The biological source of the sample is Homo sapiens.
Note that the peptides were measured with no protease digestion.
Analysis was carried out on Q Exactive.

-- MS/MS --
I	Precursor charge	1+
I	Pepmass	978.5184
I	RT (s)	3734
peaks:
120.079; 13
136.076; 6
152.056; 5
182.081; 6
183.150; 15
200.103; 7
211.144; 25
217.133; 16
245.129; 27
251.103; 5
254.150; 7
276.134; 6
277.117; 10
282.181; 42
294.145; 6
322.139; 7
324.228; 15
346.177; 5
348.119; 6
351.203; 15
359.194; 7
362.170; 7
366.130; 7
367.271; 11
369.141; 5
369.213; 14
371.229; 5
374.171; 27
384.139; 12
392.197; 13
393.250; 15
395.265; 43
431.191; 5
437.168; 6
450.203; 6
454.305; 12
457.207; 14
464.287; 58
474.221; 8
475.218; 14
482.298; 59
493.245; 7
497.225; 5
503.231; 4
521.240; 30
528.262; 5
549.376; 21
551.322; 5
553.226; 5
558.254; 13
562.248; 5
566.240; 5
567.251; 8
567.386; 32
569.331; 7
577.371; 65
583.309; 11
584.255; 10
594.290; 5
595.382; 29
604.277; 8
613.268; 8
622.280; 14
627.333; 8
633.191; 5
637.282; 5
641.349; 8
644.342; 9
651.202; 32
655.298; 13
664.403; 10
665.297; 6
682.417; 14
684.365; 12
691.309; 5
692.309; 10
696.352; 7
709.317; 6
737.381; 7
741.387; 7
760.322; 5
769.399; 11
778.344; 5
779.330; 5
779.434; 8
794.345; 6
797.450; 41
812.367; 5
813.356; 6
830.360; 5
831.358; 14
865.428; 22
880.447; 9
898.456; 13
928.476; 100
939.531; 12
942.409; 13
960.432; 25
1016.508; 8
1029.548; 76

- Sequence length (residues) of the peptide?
  The peptide is 9 residues long.

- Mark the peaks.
  b6-H2O: 577.371
b5: 482.298
b5-H2O: 464.287
b4: 395.265
PIA internal: 282.181
a6: 567.386
b6: 595.382
b2: 211.144
y8: 865.428
b3: 324.228
a2: 183.150
PIAS internal: 369.213
b7: 682.417
y6: 655.298
y3: 384.139
a5: 454.305
a4: 367.271
y5: 584.255
b7-H2O: 664.403
b8-H2O: 779.434
PIASIS internal: 569.331
y3-H2O: 366.130
ASIS internal: 359.194
y1: 182.081
imm(Y): 136.076
y6-H2O: 637.282
y5-H2O: 566.240
y4: 497.225

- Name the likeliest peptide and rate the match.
  LPIASISDY
Conf.: confident

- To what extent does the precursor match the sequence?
  m/z (calc) = 978.5142; error = +4.3 ppm.

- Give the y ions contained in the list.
  y1, y3, y4, y5, y6 and y8.

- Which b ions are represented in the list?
  b2, b3, b4, b5, b6 and b7.